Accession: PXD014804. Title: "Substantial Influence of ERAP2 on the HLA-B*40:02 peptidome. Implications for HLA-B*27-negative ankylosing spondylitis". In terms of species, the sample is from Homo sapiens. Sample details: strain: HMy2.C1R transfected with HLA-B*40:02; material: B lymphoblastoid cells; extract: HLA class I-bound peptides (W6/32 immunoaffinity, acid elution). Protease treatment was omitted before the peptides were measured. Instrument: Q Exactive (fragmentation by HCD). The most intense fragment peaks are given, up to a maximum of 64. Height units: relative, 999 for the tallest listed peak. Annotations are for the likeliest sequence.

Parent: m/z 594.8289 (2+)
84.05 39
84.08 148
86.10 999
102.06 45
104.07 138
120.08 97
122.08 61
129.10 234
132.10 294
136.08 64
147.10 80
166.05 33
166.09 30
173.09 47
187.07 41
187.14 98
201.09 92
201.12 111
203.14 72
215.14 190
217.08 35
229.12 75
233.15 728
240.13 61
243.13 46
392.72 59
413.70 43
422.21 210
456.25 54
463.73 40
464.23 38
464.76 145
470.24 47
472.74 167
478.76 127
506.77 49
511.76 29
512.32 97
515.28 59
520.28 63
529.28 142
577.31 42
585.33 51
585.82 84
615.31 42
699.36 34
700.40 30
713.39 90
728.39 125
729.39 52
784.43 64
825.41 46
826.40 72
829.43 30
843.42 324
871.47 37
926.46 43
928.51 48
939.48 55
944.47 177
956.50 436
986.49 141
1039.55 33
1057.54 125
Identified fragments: 132.10 (y1); 233.15 (y2); 615.31 (b5); 728.39 (b6); 843.42 (b7); 422.21 (b7++); 956.50 (b8); 478.76 (b8++); 1057.54 (b9); 529.28 (b9++); 215.14 (y2-H2O); 240.13 (b2-H2O); 825.41 (b7-H2O); 826.40 (b7-NH3); 413.70 (b7-NH3++); 939.48 (b8-NH3); 470.24 (b8-NH3++); 1039.55 (b9-H2O); 520.28 (b9-H2O++); 700.40 (a6); 928.51 (a8); 585.82 (precursor-H2O++); 201.12 (int(ID-CO)); 229.12 (int(ID)); 456.25 (int(NIDI)); 84.05 (immonium E-H2O); 84.08 (immonium K-NH3); 86.10 (immonium L/I); 102.06 (immonium E)
Peptide: KEKDNIDITL [very high]
Modified residues: none | Precursor mass error: +2.9 ppm | Bonds covered: 5 of 9 | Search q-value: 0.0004 | Measured neutral mass: 1187.643 Da | Order taken from the database: K1-N5